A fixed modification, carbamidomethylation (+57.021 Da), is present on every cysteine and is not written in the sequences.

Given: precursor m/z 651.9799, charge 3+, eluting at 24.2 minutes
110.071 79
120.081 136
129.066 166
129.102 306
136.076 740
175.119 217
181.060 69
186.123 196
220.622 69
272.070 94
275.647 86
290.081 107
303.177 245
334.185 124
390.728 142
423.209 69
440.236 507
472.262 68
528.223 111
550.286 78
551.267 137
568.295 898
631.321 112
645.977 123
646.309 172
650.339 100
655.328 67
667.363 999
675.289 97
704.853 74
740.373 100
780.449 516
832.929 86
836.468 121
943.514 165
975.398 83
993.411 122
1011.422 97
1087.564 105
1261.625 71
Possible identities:
1. ECGKAFSSGSYLVQHQR | 99%
Mods: only the fixed ones
Formula: C83H128N26O27S
Monoisotopic mass: 1952.9163 Da
Cleavages seen: 12 of 16
Fragment ions:
immonium H	110.07
immonium F	120.08
immonium Y	136.08
y1	175.12
int(GK)	186.12
y3++	220.62
b2-H2O	272.07
b2	290.08
y2	303.18
y5++	334.19
y6++	390.73
y3-NH3	423.21
y3	440.24
y7++	472.26
b5-H2O	528.22
y4-H2O	550.29
y4-NH3	551.27
y4	568.30
y11++	631.32
p-H2O+++	645.98
p-NH3+++	646.31
y5-NH3	650.34
y5	667.36
b6-H2O	675.29
y12++	704.85
y13++	740.37
y6	780.45
y15++	832.93
y7	943.51
b10-H2O	993.41
b10	1011.42
y9	1087.56
y11	1261.63

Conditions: Recorded for this sample: run type: standard. The spectra were recorded with HCD fragmentation. Material: synthetic peptides.